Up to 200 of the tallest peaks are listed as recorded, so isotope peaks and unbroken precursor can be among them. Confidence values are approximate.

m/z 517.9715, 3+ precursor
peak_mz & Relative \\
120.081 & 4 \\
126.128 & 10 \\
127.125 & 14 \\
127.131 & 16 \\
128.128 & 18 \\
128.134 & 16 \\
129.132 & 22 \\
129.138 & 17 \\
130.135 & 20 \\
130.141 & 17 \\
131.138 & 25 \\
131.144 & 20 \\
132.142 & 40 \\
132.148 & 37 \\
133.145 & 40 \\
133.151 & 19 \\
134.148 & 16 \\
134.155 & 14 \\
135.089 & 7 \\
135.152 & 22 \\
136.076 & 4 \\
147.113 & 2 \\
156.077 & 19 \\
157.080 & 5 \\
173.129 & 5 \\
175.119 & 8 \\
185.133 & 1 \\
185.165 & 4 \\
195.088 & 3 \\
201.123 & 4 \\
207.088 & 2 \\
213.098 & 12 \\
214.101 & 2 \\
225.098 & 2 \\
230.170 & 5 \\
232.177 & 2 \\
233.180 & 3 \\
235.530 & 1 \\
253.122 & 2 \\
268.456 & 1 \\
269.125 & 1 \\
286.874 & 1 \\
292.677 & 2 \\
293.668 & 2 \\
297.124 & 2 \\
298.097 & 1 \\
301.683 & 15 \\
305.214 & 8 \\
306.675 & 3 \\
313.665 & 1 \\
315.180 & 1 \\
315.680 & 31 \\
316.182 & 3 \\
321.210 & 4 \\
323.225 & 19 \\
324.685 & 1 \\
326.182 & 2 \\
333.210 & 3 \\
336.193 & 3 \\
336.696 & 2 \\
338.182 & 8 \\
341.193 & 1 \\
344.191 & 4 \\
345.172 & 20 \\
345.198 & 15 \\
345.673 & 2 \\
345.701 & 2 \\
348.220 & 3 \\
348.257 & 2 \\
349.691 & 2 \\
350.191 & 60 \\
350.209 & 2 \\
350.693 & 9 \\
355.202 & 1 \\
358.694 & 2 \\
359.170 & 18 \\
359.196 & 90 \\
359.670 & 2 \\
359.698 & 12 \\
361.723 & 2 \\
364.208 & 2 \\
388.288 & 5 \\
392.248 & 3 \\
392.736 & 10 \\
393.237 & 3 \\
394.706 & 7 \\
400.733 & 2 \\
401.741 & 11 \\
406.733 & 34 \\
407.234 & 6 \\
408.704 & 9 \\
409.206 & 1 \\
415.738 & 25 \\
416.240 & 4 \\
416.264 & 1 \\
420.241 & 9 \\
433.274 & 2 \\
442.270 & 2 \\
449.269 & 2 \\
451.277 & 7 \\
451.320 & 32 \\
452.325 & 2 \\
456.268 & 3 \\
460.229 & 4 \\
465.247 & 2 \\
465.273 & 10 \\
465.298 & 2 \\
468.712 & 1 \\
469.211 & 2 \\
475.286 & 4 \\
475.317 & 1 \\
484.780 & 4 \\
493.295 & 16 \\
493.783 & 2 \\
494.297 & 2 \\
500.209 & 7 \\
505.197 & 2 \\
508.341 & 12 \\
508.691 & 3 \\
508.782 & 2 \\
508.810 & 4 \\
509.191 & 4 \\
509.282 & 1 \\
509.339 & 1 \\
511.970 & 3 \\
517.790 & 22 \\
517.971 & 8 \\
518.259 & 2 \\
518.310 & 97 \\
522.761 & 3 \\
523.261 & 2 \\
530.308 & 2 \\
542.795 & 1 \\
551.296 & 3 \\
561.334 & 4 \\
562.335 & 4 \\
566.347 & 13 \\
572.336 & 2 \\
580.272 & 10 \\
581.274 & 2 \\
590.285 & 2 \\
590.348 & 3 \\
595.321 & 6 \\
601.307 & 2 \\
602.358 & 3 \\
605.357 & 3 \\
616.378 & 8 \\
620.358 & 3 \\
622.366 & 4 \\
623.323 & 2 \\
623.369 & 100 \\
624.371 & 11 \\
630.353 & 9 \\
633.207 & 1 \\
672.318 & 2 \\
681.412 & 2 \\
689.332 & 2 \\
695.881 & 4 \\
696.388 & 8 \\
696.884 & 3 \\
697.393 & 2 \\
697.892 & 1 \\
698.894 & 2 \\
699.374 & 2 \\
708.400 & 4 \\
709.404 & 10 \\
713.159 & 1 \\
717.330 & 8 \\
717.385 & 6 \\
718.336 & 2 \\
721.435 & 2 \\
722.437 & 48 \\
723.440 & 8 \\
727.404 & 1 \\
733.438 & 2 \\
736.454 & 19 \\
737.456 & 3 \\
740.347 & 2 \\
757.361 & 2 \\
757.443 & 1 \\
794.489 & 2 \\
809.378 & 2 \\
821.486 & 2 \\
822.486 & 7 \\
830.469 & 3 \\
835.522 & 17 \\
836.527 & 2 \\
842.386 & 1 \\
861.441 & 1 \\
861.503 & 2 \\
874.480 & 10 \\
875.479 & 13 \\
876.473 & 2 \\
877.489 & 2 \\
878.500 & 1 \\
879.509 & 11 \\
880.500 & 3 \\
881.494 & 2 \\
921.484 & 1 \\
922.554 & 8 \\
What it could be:
1. (+304.21)-STHSLVGDK(+304.21): 99%
PTMs: a TMTpro tag on the N-terminus and a TMTpro tag on K9
Elemental formula: C55[13C]14H116N14[15N]4O21
Calculated monoisotopic mass: 1550.8914 Da
Precursor mass error: +0.8 ppm
Share of listed intensity explained: 60%
Bond coverage: 8 of 8
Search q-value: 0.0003
Protein's organism: Mus musculus
Precursor neutral mass: 1550.893 Da
Fragment matches:
reporter	126.13
reporter	127.13
reporter	127.13
reporter	128.13
reporter	128.13
reporter	129.13
reporter	129.14
reporter	130.14
reporter	130.14
reporter	131.14
reporter	131.14
reporter	132.14
reporter	132.15
reporter	133.15
reporter	133.15
reporter	134.15
reporter	134.16
reporter	135.15
internal-SL-CO	173.13
internal-SL	201.12
internal-HS-H2O	207.09
internal-HS	225.10
tag ion	305.21
b3-H2O²⁺	306.68
b3²⁺	315.68
b3²⁺ 13C	316.18
internal-HSL	338.18
b4-H2O²⁺	350.19
b4-H2O²⁺ 13C	350.69
b4²⁺	359.20
b4²⁺ 13C	359.70
y4²⁺	361.72
b1	392.25
b5-H2O²⁺	406.73
b5-H2O²⁺ 13C	407.23
b5²⁺	415.74
b5²⁺ 13C	416.24
y1	451.32
y1 13C	452.33
b6-H2O²⁺	456.27
b6²⁺	465.27
a2	465.30
b2-H2O	475.29
b7-H2O²⁺	484.78
b2	493.30
b7²⁺	493.78
b2 13C	494.30
precursor-H2O³⁺	511.97
precursor³⁺	517.97
y7²⁺	530.31
b8²⁺	551.30
y2	566.35
a3	602.36
y3-H2O	605.36
y3	623.37
y3 13C	624.37
b3	630.35
b4-H2O	699.37
b4	717.39
y4	722.44
y4 13C	723.44
b5	830.47
y5	835.52
y5 13C	836.53
y6	922.55

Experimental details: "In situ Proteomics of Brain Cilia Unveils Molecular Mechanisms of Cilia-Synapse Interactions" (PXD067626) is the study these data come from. This sample is of Mus musculus origin. Sample conditions: extract: streptavidin-enriched biotinylated proteins; fraction: fraction 6. enzyme=trypsin. The technique used to fragment the peptides was HCD.